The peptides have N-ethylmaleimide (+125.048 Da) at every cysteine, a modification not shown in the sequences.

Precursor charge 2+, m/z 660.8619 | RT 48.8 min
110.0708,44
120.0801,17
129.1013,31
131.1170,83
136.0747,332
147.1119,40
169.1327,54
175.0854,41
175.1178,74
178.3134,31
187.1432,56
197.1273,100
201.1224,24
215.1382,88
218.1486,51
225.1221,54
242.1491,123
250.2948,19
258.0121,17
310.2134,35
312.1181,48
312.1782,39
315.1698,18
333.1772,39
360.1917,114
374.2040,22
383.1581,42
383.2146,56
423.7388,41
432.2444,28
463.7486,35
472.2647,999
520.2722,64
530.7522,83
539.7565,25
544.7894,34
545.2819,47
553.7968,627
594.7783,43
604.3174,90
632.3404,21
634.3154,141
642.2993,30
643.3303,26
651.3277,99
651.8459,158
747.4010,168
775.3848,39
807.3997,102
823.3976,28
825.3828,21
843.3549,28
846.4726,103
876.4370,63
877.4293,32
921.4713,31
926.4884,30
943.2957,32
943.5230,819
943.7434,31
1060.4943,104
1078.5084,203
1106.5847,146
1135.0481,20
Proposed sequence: LTYPVLNHAHR (high)
Mods: none
Chemical formula: C60H93N19O15
Calculated mass: 1319.7099 Da
Mass error: -0.5 ppm
Observed mass: 1319.709 Da
Assignments:
| m/z | ion |
|---|---|
| 175.1178 | y1 |
| 312.1782 | y2 |
| 383.2146 | y3 |
| 520.2722 | y4 |
| 634.3154 | y5 |
| 747.4010 | y6 |
| 374.2040 | y6(2+) |
| 846.4726 | y7 |
| 423.7388 | y7(2+) |
| 943.5230 | y8 |
| 472.2647 | y8(2+) |
| 1106.5847 | y9 |
| 553.7968 | y9(2+) |
| 604.3174 | y10(2+) |
| 215.1382 | b2 |
| 926.4884 | y8-17 |
| 463.7486 | y8-17(2+) |
| 545.2819 | y9-17(2+) |
| 197.1273 | b2-18 |
| 360.1917 | b3-18 |
| 187.1432 | a2 |
| 310.2134 | internal-PVL |
| 110.0708 | immonium H |
| 136.0747 | immonium Y |

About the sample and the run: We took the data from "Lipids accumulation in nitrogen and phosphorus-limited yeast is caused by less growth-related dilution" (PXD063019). The study's record names Yarrowia lipolytica and Rhodotorula toruloides. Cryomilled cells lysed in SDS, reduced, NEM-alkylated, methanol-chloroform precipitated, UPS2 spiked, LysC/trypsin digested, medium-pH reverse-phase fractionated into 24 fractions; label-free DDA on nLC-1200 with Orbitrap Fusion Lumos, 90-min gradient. Experimental condition: strain: IFO0880; material: cells; method: label-free data-dependent acquisition, Orbitrap Fusion Lumos. Digestion: trypsin. Frag. method: HCD.